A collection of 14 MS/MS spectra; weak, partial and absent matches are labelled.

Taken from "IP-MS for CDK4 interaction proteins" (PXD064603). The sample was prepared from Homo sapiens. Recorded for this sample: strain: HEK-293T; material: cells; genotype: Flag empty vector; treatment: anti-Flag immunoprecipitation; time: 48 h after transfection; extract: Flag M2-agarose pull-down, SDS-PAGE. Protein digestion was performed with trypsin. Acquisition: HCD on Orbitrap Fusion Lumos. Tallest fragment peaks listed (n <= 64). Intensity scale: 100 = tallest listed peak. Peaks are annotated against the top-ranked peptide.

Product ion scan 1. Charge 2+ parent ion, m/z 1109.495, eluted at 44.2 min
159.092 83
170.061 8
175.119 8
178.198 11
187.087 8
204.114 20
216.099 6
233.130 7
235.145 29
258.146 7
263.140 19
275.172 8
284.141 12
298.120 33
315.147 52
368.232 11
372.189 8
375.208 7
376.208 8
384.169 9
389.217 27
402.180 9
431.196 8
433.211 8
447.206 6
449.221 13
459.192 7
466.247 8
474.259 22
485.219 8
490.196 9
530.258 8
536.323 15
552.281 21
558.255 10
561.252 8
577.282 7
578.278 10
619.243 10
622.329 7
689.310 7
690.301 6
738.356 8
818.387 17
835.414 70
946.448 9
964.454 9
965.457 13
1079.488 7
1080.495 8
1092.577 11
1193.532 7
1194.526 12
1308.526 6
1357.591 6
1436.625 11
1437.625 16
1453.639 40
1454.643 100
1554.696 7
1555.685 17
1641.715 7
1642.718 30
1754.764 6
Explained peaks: 275.172 is y2 | 389.217 is y3 | 552.281 is y4 | 738.356 is y5 | 835.414 is y6 | 964.454 is y7 | 1079.488 is y8 | 1193.532 is y9 | 1453.639 is y11 | 1554.696 is y12 | 1641.715 is y13 | 263.140 is b2 | 449.221 is b3 | 577.282 is b4 | 258.146 is y2-NH3 | 372.189 is y3-NH3 | 818.387 is y6-NH3 | 946.448 is y7-H2O | 1436.625 is y11-NH3 | 235.145 is a2 | 216.099 is QS internal | 284.141 is PW internal | 315.147 is WQ internal | 384.169 is WQS-H2O internal | 402.180 is WQS internal | 447.206 is PWY internal | 490.196 is PYND internal | 561.252 is PWYN internal | 619.243 is PYNDE internal | 689.310 is PWYNQ internal | 159.092 is immonium W | 1080.495 is y8 isotope | 1437.625 is y11-NH3 isotope
First choice: YVWQSTPYNDEPWYNQK, 99%
Chemical formula: C104H136N24O31
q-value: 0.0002
Order not shown by the fragments: Y1-V2, P7-Y8, Q16-K17

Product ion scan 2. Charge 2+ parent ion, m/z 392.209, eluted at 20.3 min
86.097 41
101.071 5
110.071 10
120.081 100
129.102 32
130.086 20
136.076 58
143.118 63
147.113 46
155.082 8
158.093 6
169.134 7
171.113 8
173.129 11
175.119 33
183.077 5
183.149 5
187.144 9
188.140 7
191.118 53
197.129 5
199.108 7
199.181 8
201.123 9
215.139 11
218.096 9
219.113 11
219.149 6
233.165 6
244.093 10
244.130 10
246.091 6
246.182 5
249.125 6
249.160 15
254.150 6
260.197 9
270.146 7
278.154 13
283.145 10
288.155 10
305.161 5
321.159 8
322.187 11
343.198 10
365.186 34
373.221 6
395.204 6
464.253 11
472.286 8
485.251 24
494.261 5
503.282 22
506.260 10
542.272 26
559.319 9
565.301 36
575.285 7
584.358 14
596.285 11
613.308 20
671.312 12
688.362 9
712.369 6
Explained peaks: 147.113 is y1 | 278.154 is y2 | 365.186 is y3 | 464.253 is y4 | 565.301 is y5 | 712.369 is y6 | 219.113 is b2 | 506.260 is b5 | 129.102 is y1-H2O | 130.086 is y1-NH3 | 191.118 is a2 | 270.146 is TVS-H2O internal | 288.155 is TVS internal | 120.081 is immonium F
First choice: AFTVSMK, 99%
Chemical formula: C35H58N8O10S
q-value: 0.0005
Order not shown by the fragments: none

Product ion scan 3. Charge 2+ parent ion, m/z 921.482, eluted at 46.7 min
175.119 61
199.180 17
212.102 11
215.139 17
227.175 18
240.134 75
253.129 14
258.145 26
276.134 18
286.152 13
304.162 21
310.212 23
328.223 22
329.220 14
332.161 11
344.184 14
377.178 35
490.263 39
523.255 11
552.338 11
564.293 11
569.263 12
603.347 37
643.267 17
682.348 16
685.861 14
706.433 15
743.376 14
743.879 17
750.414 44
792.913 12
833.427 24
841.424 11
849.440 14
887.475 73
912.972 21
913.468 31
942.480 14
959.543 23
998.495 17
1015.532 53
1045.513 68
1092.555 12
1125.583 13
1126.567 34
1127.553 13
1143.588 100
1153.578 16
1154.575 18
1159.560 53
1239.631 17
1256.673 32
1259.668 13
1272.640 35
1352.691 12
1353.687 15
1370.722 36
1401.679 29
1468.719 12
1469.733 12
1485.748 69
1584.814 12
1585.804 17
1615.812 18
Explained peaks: 175.119 is y1 | 377.178 is y3 | 490.263 is y4 | 603.347 is y5 | 750.414 is y6 | 887.475 is y7 | 1015.532 is y8 | 1143.588 is y9 | 1256.673 is y10 | 1370.722 is y11 | 685.861 is y11²⁺ | 1485.748 is y12 | 743.376 is y12²⁺ | 1584.814 is y13 | 792.913 is y13²⁺ | 258.145 is b3 | 1092.555 is b10 | 1352.691 is b12 | 998.495 is y8-NH3 | 1125.583 is y9-H2O | 1126.567 is y9-NH3 | 1353.687 is y11-NH3 | 1468.719 is y12-NH3 | 240.134 is b3-H2O | 569.263 is b6-NH3 | 682.348 is b7-NH3 | 912.972 is parent-NH3²⁺ | 199.180 is LL-CO internal | 227.175 is LL internal | 743.879 is y12²⁺ isotope | 913.468 is parent-NH3²⁺ isotope | 1469.733 is y12-NH3 isotope | 1585.804 is y13 isotope
First choice: GSLVDNIQQHFLLSDR, 99%
Chemical formula: C80H128N24O26
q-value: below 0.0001
Order not shown by the fragments: G1-L3, S14-D15

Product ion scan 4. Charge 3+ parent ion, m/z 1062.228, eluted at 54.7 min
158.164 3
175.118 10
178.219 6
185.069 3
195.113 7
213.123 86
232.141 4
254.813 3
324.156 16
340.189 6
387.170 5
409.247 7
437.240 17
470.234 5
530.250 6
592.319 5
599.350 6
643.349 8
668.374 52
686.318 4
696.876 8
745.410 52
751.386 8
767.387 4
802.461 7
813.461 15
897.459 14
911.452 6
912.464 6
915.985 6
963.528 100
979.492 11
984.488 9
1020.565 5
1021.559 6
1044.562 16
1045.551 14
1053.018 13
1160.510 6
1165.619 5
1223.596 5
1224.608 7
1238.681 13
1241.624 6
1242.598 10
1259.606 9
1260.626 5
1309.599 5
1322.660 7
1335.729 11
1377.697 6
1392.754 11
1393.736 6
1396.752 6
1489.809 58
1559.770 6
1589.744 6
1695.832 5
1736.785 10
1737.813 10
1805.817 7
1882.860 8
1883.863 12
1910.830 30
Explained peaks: 175.118 is y1 | 643.349 is y6 | 813.461 is y8 | 1238.681 is y12 | 1335.729 is y13 | 668.374 is y13²⁺ | 1392.754 is y14 | 696.876 is y14²⁺ | 1489.809 is y15 | 745.410 is y15²⁺ | 963.528 is y19²⁺ | 470.234 is b5 | 1259.606 is b14 | 1695.832 is b18 | 911.452 is b10-H2O | 1241.624 is b14-H2O | 1242.598 is b14-NH3 | 195.113 is PP internal | 324.156 is PPE internal | 437.240 is PPEL internal | 912.464 is b10-H2O isotope
First choice: GQGQVSASTISSGVPPELPGPPTNLGISNIGPR, 90%
Chemical formula: C137H226N40O47
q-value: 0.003
Order not shown by the fragments: G1-V5, S6-V14, P15-L18, P22-L25, G26-I27, S28-P32

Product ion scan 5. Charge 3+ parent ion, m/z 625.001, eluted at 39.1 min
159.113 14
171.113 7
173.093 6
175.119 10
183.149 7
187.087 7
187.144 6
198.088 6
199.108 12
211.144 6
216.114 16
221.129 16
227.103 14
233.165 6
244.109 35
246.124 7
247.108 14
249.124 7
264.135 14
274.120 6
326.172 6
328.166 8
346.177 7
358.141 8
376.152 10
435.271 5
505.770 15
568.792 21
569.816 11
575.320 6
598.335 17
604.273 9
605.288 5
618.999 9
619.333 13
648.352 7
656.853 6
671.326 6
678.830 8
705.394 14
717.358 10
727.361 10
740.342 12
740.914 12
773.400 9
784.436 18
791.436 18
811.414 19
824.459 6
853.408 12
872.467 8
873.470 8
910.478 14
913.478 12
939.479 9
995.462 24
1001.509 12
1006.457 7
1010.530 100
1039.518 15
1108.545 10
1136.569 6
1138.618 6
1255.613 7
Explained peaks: 175.119 is y1 | 435.271 is y3 | 598.335 is y4 | 784.436 is y6 | 913.478 is y7 | 1010.530 is y8 | 505.770 is y8²⁺ | 1138.618 is y9 | 569.816 is y9²⁺ | 705.394 is y12²⁺ | 740.914 is y13²⁺ | 791.436 is y14²⁺ | 274.120 is b2-H2O | 376.152 is b3-NH3 | 604.273 is b6-H2O | 717.358 is b7-H2O | 264.135 is a2 | 618.999 is parent-H2O³⁺ | 171.113 is GL internal | 173.093 is TA internal | 199.108 is PE-CO internal | 227.103 is PE internal | 619.333 is parent-H2O³⁺ isotope
First choice: QYTATGLKPESVYLFR, 99%
Chemical formula: C87H133N21O25
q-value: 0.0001
Order not shown by the fragments: Q1-Y2, T5-L7, S11-V12, L14-F15

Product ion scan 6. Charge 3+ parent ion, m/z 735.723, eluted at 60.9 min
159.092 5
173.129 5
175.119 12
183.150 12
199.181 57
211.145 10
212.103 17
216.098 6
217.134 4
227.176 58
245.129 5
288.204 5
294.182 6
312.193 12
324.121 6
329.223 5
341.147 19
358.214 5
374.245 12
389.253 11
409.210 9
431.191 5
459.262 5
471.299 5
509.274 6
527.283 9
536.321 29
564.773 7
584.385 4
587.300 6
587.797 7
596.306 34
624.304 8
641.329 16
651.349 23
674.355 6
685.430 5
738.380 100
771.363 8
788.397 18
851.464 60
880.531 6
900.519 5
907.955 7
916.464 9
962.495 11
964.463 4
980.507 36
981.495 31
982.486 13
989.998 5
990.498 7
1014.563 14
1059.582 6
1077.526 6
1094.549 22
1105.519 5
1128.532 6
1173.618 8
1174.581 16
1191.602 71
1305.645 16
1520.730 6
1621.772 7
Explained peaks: 175.119 is y1 | 288.204 is y2 | 389.253 is y3 | 536.321 is y4 | 651.349 is y5 | 738.380 is y6 | 851.464 is y7 | 980.507 is y8 | 1094.549 is y9 | 1191.602 is y10 | 596.306 is y10²⁺ | 1305.645 is y11 | 1520.730 is y13 | 1621.772 is y14 | 916.464 is y16²⁺ | 989.998 is y17²⁺ | 227.176 is b2 | 374.245 is b3 | 471.299 is b4 | 584.385 is b5 | 685.430 is b6 | 900.519 is b8 | 1014.563 is b9 | 962.495 is y8-H2O | 1077.526 is y9-NH3 | 1174.581 is y10-NH3 | 587.300 is y10-H2O²⁺ | 587.797 is y10-NH3²⁺ | 907.955 is y16-NH3²⁺ | 981.495 is y17-NH3²⁺ | 199.181 is a2 | 183.150 is PI-CO internal | 211.145 is PI internal | 212.103 is NP internal | 216.098 is SQ internal | 217.134 is FP-CO internal | 245.129 is FP internal | 294.182 is PIT-H2O internal | 312.193 is PIT internal | 341.147 is PNE internal | 358.214 is IFP internal | 431.191 is TSQN internal | 459.262 is FPIT internal | 527.283 is PITSQ internal | 641.329 is PITSQN internal | 990.498 is y17²⁺ isotope
First choice: LIFPITSQNPNELSDFTLR, 99%
Chemical formula: C100H157N25O31
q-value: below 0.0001
Order not shown by the fragments: S7-Q8

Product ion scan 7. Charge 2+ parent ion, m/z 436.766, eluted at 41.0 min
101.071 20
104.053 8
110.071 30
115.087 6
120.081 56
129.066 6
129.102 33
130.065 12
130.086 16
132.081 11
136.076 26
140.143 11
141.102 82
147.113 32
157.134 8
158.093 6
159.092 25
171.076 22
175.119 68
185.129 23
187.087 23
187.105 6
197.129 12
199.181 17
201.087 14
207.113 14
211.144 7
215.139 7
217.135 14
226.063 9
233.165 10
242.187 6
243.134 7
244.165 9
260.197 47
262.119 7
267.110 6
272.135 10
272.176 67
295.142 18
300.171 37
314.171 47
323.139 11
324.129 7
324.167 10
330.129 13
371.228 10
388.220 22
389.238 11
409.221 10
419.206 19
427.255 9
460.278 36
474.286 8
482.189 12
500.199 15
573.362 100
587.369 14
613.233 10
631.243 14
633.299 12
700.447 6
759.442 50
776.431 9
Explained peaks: 147.113 is y1 | 260.197 is y2 | 389.238 is y3 | 460.278 is y4 | 573.362 is y5 | 759.442 is y6 | 300.171 is b2 | 129.102 is y1-H2O | 130.086 is y1-NH3 | 242.187 is y2-H2O | 371.228 is y3-H2O | 272.176 is a2 | 314.171 is LAE internal | 427.255 is LAEL internal | 159.092 is immonium W
First choice: LWLAELK, 99%
Chemical formula: C43H69N9O10
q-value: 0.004
Order not shown by the fragments: none

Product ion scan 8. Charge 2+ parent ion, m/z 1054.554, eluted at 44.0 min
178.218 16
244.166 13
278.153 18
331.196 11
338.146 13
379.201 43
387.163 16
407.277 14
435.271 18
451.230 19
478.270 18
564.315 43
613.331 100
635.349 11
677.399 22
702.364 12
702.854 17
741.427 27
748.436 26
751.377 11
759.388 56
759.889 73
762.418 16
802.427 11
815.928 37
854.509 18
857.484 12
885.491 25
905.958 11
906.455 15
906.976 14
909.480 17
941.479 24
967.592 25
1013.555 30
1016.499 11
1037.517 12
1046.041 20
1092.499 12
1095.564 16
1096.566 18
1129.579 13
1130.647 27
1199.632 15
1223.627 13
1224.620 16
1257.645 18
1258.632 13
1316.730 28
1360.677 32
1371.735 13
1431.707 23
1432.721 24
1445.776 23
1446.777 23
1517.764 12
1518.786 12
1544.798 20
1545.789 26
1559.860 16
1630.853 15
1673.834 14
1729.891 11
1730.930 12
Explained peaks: 278.153 is y2 | 379.201 is y3 | 478.270 is y4 | 762.418 is y7 | 909.480 is y8 | 1095.564 is y9 | 1223.627 is y10 | 1360.677 is y11 | 1431.707 is y12 | 1544.798 is y13 | 1673.834 is y14 | 905.958 is y15²⁺ | 941.479 is y16²⁺ | 435.271 is b4 | 564.315 is b5 | 677.399 is b6 | 748.436 is b7 | 885.491 is b8 | 1013.555 is b9 | 1199.632 is b10 | 702.364 is b12²⁺ | 1517.764 is b13 | 759.388 is b13²⁺ | 1630.853 is b14 | 815.928 is b14²⁺ | 906.976 is b16-H2O²⁺ | 407.277 is a4 | 1046.041 is parent-NH3²⁺ | 338.146 is AHE internal | 451.230 is IAHE internal | 759.889 is b13²⁺ isotope | 906.455 is y15²⁺ isotope | 1096.566 is y9 isotope | 1224.620 is y10 isotope | 1432.721 is y12 isotope | 1545.789 is y13 isotope
First choice: IIAHELAHQWFGNLVTMK, 90%
Chemical formula: C98H150N26O24S
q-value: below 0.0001
Order not shown by the fragments: M17-K18

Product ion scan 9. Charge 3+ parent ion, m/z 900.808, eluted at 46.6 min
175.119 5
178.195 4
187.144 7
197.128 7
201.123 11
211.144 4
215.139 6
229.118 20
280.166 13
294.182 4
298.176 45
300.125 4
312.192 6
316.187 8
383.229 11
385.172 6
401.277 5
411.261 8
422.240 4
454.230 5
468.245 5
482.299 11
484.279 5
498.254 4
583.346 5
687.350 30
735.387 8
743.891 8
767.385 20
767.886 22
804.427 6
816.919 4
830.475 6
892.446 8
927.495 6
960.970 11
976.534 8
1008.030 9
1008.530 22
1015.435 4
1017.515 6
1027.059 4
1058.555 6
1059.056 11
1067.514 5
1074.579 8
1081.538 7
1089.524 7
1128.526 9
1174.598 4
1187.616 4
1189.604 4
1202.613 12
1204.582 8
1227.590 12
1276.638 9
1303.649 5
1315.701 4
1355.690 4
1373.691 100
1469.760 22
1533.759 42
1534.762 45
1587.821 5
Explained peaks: 175.119 is y1 | 1533.759 is y14 | 767.385 is y14²⁺ | 816.919 is y15²⁺ | 1008.030 is y19²⁺ | 1058.555 is y20²⁺ | 229.118 is b2 | 1469.760 is y14-CH4SO | 735.387 is y14-CH4SO²⁺ | 454.230 is b5-H2O | 201.123 is a2 | 767.886 is y14²⁺ isotope | 1059.056 is y20²⁺ isotope | 1534.762 is y14 isotope
First choice: VEVGSITPLTAVPGLGEM(ox)GKEETLTR, 60%; another sequence or form, 40%

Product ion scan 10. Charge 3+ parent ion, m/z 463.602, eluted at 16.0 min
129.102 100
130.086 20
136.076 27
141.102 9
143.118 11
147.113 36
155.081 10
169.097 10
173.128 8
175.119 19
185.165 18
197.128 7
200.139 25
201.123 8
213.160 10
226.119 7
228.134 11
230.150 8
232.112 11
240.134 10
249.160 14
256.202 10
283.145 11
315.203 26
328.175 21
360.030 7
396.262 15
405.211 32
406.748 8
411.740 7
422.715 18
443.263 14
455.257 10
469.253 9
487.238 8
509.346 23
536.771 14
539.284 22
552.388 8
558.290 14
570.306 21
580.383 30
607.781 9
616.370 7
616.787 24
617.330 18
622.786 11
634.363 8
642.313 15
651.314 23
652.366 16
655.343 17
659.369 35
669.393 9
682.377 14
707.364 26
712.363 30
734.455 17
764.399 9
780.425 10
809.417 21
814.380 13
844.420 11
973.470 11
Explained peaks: 147.113 is y1 | 315.203 is y3 | 443.263 is y5 | 558.290 is y6 | 655.343 is y7 | 328.175 is y7²⁺ | 712.363 is y8 | 809.417 is y9 | 405.211 is y9²⁺ | 396.262 is b4 | 509.346 is b5 | 580.383 is b6 | 734.455 is b8 | 129.102 is y1-H2O | 130.086 is y1-NH3 | 200.139 is y2-H2O | 201.123 is y2-NH3 | 169.097 is b2-NH3 | 552.388 is a6 | 226.119 is APG internal | 240.134 is APA internal
First choice: KGPLIAPGPDGAPAK, 99%
Chemical formula: C63H105N17O18
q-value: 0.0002
Order not shown by the fragments: K1-L4, G11-A12, P13-A14

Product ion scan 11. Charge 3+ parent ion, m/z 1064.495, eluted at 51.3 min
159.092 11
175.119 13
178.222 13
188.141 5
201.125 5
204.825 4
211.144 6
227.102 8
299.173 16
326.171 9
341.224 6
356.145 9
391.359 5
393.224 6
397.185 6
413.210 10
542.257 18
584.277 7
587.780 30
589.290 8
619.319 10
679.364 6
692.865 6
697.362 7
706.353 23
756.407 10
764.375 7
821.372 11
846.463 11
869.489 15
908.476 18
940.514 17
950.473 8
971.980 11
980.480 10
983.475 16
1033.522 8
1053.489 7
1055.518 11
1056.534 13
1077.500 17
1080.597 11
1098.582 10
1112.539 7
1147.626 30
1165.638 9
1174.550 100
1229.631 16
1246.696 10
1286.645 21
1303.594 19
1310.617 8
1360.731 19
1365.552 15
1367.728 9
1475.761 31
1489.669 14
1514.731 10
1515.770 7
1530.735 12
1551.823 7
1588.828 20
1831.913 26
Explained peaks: 175.119 is y1 | 393.224 is y3 | 619.319 is y5 | 706.353 is y6 | 821.372 is y7 | 1077.500 is y10 | 1174.550 is y11 | 587.780 is y11²⁺ | 1303.594 is y12 | 1489.669 is y13 | 756.407 is b6 | 869.489 is b7 | 940.514 is b8 | 1098.582 is b10 | 1229.631 is b11 | 1286.645 is b12 | 1514.731 is b14 | 1080.597 is b10-H2O | 227.102 is EP internal | 159.092 is immonium W
First choice: LLTHYQLASAMGPMSTWEPGAQDSPEAFR, 90%
Chemical formula: C141H211N37O44S2
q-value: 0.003
Order not shown by the fragments: L1-Q6, S9-A10, P13-M14, S15-T16, G20-Q22, P25-E26, A27-F28

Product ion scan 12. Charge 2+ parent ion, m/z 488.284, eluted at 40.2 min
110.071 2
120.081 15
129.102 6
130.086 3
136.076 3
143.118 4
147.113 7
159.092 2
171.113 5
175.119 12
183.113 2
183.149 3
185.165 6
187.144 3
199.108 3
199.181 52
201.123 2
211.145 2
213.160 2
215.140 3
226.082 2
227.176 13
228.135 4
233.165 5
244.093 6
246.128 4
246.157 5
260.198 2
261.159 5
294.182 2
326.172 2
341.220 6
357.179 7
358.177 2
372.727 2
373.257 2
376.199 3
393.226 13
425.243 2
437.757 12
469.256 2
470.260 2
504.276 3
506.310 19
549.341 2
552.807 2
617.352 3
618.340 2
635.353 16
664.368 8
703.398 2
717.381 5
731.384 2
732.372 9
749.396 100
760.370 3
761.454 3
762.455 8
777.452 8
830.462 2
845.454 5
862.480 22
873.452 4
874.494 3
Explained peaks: 175.119 is y1 | 246.157 is y2 | 393.226 is y3 | 506.310 is y4 | 635.353 is y5 | 749.396 is y6 | 862.480 is y7 | 227.176 is b2 | 341.220 is b3 | 470.260 is b4 | 376.199 is y3-NH3 | 731.384 is y6-H2O | 732.372 is y6-NH3 | 845.454 is y7-NH3 | 199.181 is a2 | 226.082 is NE-H2O internal | 228.135 is LN internal | 233.165 is LF-CO internal | 244.093 is NE internal | 261.159 is LF internal | 357.179 is LNE internal | 120.081 is immonium F
First choice: LLNELFAR, 99%
Chemical formula: C45H74N12O12
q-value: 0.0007
Order not shown by the fragments: none

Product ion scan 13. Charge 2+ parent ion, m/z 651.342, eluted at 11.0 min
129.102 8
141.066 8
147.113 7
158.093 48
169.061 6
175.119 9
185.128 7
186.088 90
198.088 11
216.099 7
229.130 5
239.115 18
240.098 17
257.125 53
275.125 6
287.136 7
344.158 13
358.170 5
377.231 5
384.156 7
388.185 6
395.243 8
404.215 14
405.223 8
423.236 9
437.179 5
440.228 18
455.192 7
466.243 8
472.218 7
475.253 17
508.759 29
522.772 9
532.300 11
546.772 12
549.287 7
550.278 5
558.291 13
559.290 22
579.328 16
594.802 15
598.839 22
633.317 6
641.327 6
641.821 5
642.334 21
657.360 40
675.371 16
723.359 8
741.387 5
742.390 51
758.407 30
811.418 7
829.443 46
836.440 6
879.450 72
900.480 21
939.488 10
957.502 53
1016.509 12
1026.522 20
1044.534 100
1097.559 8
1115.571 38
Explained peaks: 175.119 is y1 | 466.243 is y3 | 579.328 is y4 | 742.390 is y5 | 879.450 is y6 | 440.228 is y6²⁺ | 1016.509 is y7 | 508.759 is y7²⁺ | 594.802 is y9²⁺ | 185.128 is b2 | 423.236 is b4 | 723.359 is b6 | 836.440 is b7 | 158.093 is y1-NH3 | 550.278 is y8-H2O²⁺ | 405.223 is b4-H2O | 395.243 is a4 | 642.334 is parent-H2O²⁺
First choice: LATHHYLYQR, 99%
Chemical formula: C60H88N18O15
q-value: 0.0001
Order not shown by the fragments: Y8-Q9

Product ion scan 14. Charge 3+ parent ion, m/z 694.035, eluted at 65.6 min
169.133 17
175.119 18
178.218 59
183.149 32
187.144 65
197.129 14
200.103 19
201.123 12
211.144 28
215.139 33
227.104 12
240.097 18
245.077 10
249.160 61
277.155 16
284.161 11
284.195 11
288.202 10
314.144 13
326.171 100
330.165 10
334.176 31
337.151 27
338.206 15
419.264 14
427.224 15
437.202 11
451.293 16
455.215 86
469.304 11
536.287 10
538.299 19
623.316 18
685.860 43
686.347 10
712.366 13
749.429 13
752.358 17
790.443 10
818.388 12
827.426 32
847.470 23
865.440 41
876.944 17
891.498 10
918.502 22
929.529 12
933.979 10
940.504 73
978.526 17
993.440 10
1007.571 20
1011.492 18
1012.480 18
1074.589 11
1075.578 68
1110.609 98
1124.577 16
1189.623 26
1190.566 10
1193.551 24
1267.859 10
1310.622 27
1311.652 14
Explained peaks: 175.119 is y1 | 1011.492 is y7 | 1124.577 is y8 | 1310.622 is y10 | 712.366 is y11²⁺ | 876.944 is y14²⁺ | 215.139 is b2 | 197.129 is b2-H2O | 187.144 is a2
First choice: TIITEVLGELQFNFYHR, 90%
Chemical formula: C97H146N24O27
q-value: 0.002
Order not shown by the fragments: T1-I2, T4-V6, G8-E9, Q11-H16